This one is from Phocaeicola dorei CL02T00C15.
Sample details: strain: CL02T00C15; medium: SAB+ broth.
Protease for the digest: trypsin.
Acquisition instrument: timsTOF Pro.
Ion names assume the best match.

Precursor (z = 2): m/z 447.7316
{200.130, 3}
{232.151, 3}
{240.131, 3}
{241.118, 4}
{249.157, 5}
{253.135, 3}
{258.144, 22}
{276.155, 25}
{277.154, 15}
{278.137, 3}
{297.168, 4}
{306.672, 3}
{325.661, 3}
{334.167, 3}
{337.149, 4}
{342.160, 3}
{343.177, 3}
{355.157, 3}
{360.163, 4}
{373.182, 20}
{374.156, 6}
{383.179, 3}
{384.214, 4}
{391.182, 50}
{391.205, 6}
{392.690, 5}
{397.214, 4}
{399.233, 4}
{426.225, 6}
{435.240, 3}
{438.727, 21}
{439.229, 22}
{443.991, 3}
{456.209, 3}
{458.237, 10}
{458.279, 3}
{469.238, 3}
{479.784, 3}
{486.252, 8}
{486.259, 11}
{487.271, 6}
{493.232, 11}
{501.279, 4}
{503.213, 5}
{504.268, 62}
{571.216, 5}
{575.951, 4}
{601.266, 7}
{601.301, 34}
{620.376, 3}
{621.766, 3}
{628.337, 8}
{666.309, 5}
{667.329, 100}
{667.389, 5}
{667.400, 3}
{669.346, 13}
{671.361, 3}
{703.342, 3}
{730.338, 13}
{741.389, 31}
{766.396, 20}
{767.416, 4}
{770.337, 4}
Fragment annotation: y5 667.329 | y4 504.268 | y3 391.182 | b5-H2O 601.301 | y2 276.155 | parent-H2O^2 13C 439.229 | y2-H2O 258.144 | parent-H2O^2 438.727 | y6 766.396 | b3-H2O 373.182 | internal-YL 277.154 | b6-H2O 730.338 | y4-H2O 486.259 | y3-NH3 374.156 | y5^2 334.167
Potential peptides:
1. QVYLDEK - firm
Calculated monoisotopic mass: 893.4494 Da
Error: -0.9 ppm
Explained intensity: 63%
Bond coverage: 5 of 6
Observed mass: 893.449 Da